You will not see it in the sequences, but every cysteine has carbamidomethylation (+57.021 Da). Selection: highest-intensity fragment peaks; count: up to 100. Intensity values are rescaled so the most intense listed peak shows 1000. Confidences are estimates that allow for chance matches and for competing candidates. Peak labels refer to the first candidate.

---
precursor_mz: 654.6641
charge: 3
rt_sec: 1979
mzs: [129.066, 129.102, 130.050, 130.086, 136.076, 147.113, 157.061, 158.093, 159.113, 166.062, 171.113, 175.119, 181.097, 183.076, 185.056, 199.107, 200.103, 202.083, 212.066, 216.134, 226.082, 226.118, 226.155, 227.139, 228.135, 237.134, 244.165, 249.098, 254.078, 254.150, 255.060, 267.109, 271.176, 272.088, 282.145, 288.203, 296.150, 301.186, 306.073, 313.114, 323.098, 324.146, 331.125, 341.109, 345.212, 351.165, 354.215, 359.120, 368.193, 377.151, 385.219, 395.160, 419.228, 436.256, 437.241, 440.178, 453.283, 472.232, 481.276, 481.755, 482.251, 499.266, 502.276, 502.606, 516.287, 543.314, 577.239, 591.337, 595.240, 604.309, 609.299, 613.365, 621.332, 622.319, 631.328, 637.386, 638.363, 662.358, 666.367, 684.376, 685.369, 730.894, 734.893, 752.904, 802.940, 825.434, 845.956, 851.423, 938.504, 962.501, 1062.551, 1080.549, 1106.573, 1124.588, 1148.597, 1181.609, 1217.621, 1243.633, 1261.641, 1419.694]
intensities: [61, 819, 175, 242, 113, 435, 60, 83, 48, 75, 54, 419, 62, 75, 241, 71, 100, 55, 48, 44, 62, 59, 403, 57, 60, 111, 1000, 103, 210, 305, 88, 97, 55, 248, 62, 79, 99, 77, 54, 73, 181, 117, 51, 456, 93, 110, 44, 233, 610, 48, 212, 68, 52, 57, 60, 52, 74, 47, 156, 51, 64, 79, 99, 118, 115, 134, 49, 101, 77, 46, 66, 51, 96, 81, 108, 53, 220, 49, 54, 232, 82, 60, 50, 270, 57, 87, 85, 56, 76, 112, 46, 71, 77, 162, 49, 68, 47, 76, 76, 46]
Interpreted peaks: 147.113 -> y1 +K, 244.165 -> y2 +P, 345.212 -> y3 +T, 543.314 -> y5 +PT, 591.337 -> y10++, 684.376 -> y11++ +W, 752.904 -> y12++ +H, 845.956 -> y14++ +SV, 272.088 -> b2 +(+42.01)-DN, 359.120 -> b3 +S, 129.102 -> y1-H2O, 130.086 -> y1-NH3, 226.155 -> y2-H2O, 227.139 -> y2-NH3, 254.078 -> b2-H2O, 255.060 -> b2-NH3, 341.109 -> b3-H2O, 440.178 -> b4-H2O, 577.239 -> b5-H2O, 130.050 -> a1, 331.125 -> a3, 354.215 -> internal PQK, 472.232 -> internal WER
Proposed sequence: (+42.01)-DNSVHWERPQKPTTPK
Reliability: 90%
Other candidates: none
Calculated mass: 1960.9755 Da
Precursor mass error: -2.6 ppm
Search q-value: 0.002

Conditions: Protease used: trypsin. Acquisition was done on Q Exactive.